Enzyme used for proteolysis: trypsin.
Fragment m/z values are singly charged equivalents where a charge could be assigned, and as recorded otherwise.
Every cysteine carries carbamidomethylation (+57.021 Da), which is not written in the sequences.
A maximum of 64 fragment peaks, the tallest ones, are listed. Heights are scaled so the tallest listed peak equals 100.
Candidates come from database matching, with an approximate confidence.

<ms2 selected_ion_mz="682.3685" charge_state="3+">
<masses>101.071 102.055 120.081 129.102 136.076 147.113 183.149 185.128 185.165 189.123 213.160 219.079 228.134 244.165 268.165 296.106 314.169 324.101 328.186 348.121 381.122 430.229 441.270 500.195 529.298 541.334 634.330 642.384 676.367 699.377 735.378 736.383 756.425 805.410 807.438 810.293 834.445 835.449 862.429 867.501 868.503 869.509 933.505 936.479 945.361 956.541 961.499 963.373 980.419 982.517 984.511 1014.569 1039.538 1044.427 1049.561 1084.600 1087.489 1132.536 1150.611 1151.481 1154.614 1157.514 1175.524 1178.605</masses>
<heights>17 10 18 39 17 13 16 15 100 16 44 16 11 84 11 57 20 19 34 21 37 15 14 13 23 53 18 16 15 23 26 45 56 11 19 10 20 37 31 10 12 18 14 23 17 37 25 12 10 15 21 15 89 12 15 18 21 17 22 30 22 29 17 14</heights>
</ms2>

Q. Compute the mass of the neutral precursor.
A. A neutral mass of 2044.084 Da follows from (m/z − 1.00728) × 3.

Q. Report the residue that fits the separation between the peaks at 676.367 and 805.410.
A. The difference is 129.043, which corresponds to glutamate (E), residue mass 129.043.

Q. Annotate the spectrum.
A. {"147.11": "y1 +K", "244.17": "y2 +P", "430.23": "y4 +AD", "529.30": "y5 +V", "642.38": "y6 +L", "756.43": "y7 +N", "869.51": "y8 +I", "956.54": "y9 +S", "1084.60": "y10 +Q", "676.37": "b6", "805.41": "b7 +E", "862.43": "b8 +G", "961.50": "b9 +V", "129.10": "y1-18", "835.45": "b16-17^2+", "933.51": "a9", "101.07": "Q immonium", "102.06": "E immonium", "136.08": "Y immonium"}

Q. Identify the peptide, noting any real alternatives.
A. LKDYGVEGVQSINLVADPK (secure)

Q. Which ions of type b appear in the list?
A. b6, b7, b8 and b9.

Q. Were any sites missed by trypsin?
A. 1: after K2.